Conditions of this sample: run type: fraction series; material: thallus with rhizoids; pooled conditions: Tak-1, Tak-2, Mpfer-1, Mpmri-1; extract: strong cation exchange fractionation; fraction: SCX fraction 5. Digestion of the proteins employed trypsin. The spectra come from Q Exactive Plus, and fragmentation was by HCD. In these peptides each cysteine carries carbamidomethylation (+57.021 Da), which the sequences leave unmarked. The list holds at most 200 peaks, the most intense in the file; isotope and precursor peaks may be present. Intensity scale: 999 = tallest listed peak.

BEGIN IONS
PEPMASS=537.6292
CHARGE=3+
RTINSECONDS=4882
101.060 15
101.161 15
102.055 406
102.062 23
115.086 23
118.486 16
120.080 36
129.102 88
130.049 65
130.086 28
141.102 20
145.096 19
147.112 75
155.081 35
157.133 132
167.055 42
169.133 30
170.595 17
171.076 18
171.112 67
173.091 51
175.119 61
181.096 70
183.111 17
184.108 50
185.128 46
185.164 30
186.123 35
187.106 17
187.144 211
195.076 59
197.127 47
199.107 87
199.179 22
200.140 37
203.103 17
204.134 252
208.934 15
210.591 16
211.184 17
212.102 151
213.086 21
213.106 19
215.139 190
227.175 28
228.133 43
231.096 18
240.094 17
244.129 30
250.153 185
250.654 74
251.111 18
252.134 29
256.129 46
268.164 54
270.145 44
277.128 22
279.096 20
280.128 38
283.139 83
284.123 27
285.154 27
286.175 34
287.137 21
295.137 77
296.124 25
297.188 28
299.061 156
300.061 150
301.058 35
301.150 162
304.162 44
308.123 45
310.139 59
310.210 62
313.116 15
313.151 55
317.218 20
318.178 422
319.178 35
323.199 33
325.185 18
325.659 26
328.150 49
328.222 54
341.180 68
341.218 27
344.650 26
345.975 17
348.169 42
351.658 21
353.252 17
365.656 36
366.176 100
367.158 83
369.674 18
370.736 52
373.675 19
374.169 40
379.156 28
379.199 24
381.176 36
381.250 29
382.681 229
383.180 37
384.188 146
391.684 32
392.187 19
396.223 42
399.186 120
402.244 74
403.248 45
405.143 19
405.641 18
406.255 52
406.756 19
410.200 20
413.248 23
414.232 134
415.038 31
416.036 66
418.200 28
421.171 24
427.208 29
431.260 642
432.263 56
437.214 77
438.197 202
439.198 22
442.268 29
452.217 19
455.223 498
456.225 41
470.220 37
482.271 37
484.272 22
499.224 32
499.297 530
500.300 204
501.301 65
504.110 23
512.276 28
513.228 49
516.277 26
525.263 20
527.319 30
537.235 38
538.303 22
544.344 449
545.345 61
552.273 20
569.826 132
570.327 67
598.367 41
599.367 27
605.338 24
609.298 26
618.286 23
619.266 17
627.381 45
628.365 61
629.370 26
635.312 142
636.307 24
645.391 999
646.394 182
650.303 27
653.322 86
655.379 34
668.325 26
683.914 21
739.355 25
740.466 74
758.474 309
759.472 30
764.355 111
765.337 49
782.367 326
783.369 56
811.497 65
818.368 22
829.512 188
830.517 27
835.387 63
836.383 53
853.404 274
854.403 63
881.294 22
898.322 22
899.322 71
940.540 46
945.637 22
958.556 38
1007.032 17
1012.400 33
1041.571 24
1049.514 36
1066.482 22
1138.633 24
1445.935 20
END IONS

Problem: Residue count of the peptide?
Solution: Residue count: 16.

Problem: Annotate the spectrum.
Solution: y1 = 147.112, y2 = 204.134, y3 = 318.178, y4 = 431.260, y5 = 544.344, y6 = 645.391, y6++ = 323.199, y7 = 758.474, y8 = 829.512, y9 = 958.556, b2 = 212.102, b3 = 313.151, b4 = 384.188, b5 = 455.223, b6 = 552.273, b7 = 653.322, b8 = 782.367, b9 = 853.404, y1-H2O = 129.102, y1-NH3 = 130.086, y2-H2O = 186.123, y2-NH3 = 187.106, y3-NH3 = 301.150, y4-H2O = 413.248, y4-NH3 = 414.232, y5-NH3 = 527.319, y6-H2O = 627.381, y6-NH3 = 628.365, y7-H2O = 740.466, y7-H2O++ = 370.736, y8-H2O = 811.497, y8-H2O++ = 406.255, y9-H2O = 940.540, y11-H2O = 1138.633, y11-H2O++ = 569.826, y12-H2O++ = 605.338, b2-NH3 = 195.076, b3-H2O = 295.137, b3-NH3 = 296.124, b4-H2O = 366.176, b4-NH3 = 367.158, b5-H2O = 437.214, b5-NH3 = 438.197, b7-H2O = 635.312, b8-H2O = 764.355, b8-NH3 = 765.337, b9-H2O = 835.387, b11-H2O = 1049.514, a2 = 184.108, a3 = 285.154, int TA-CO = 145.096, int TA-H2O = 155.081, int AL-CO = 157.133, int PT-CO = 171.112, int TA = 173.091, int PT-H2O = 181.096, int AL = 185.128, int LT-CO = 187.144, int LT-H2O = 197.127, int PT = 199.107, int LL-CO = 199.179, int LN-CO = 200.140, int TE-CO = 203.103, int TE-H2O = 213.086, int LT = 215.139, int LL = 227.175, int LN = 228.133, int TE = 231.096, int TAA = 244.129, int PTA-H2O = 252.134, int ALT-H2O = 268.164, int PTA = 270.145, int ALT = 286.175, int PTE-H2O = 310.139, int LTL-H2O = 310.210, int PTE = 328.150, int LTL = 328.222, int PTAA = 341.180, int LLN = 341.218, int APTE = 399.186, int TLLN = 442.268, Imm-E = 102.055, b2 13C = 213.106, y3 13C = 319.178, y8-H2O++ 13C = 406.756, y4 13C = 432.263, b5-NH3 13C = 439.198, b5 13C = 456.225, y5 13C = 545.345, y11-H2O++ 13C = 570.327, y6-NH3 13C = 629.370, y6 13C = 646.394, y7 13C = 759.472, b8 13C = 783.369, y8 13C = 830.517, b9-H2O 13C = 836.383, b9 13C = 854.403

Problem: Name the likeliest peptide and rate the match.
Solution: {"NPTAAPTEALTLLNGK": "98%"}

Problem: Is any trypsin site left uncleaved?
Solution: The peptide contains none.

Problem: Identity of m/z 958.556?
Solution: m/z 958.556, ion y9, the last 9 residues (EALTLLNGK), charge 1+.

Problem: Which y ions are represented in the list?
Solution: y1, y2, y3, y4, y5, y6, y7, y8 and y9.

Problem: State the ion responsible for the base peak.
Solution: m/z 645.391 is identified as y6, representing the last 6 residues (TLLNGK), charge 1+.